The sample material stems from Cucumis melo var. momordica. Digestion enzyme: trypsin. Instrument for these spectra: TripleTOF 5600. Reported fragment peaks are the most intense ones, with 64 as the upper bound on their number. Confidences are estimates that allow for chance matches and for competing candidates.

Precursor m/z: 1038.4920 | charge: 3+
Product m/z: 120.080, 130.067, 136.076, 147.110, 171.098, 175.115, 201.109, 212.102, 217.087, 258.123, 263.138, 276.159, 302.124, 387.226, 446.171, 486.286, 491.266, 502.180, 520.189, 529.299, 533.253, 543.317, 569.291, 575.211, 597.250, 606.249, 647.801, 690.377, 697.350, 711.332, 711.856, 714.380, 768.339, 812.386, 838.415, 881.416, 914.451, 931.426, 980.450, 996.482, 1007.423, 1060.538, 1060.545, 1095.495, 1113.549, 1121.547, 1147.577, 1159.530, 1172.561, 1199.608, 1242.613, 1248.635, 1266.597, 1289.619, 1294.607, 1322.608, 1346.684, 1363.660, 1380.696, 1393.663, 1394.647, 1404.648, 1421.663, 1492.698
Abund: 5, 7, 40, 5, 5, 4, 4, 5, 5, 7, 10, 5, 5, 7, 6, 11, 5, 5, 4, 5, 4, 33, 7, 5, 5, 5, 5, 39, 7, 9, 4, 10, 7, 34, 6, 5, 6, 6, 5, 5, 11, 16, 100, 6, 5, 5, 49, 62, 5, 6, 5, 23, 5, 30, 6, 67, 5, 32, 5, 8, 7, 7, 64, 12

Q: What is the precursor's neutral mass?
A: 3112.454 Da, i.e. (m/z − 1.00728) × 3.

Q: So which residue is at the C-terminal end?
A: Lysine (K)

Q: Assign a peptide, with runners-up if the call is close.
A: DSPLRQDPSYYVLSEDTSPC[Carbamidomethyl]IFGPIEK
ID confidence: near certain, 99%
Other candidates: none

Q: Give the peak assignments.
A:
m/z 276.16: y2
m/z 486.29: y4
m/z 543.32: y5
m/z 690.38: y6
m/z 1060.55: y9
m/z 1147.58: y10
m/z 1248.64: y11
m/z 1363.66: y12
m/z 1492.70: y13
m/z 697.35: b6
m/z 812.39: b7
m/z 996.48: b9
m/z 1159.53: b10
m/z 1322.61: b11
m/z 1421.66: b12
m/z 711.33: b12 2+
m/z 130.07: y2-NH3 2+
m/z 1404.65: b12-NH3
m/z 1294.61: a11
m/z 1393.66: a12
m/z 263.14: internal YV
m/z 446.17: internal TSPC[Carbamidomethyl]
m/z 120.08: imm F
m/z 136.08: imm Y

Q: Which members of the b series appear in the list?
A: b6, b7, b9, b10, b11 and b12.

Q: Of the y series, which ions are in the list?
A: y2, y4, y5, y6, y9, y10, y11, y12 and y13.

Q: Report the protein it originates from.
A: UDP-glucuronate decarboxylase (E5676_scaffold26G00100, A0A5D3BDV3), residues 153 to 179.

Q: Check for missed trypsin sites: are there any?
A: missed=1; after R5.